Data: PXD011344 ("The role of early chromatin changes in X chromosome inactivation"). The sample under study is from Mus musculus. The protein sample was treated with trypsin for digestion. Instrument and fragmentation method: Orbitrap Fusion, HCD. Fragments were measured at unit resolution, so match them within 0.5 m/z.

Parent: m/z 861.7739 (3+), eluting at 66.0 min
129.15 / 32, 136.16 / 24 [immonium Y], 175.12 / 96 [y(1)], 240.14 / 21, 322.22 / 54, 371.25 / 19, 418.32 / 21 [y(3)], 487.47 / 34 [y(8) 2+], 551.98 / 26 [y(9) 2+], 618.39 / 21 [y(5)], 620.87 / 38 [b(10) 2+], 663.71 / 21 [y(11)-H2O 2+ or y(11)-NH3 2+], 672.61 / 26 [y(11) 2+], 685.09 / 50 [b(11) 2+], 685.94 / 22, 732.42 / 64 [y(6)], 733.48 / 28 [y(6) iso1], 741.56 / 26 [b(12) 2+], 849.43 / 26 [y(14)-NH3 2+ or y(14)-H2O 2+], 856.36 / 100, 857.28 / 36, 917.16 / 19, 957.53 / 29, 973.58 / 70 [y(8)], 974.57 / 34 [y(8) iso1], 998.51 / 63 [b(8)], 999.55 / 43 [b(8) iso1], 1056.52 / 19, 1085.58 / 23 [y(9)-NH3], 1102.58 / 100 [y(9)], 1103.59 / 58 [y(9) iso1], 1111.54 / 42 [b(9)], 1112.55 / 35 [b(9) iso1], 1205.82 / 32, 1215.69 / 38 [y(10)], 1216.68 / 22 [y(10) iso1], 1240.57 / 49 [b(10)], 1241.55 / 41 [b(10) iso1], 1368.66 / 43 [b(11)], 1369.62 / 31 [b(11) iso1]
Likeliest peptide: YLDRFSSELEQIELQNSIKDR [99%]
Monoisotopic mass: 2582.2976 Da
Error: +0.9 ppm
Matched intensity: 76%
Bond coverage: 10 of 20
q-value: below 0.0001
Taxon: Mus musculus
Measured neutral mass: 2582.300 Da
Stretches of unproven order: Y1-E8, L14-Q15, S17-I18, K19-D20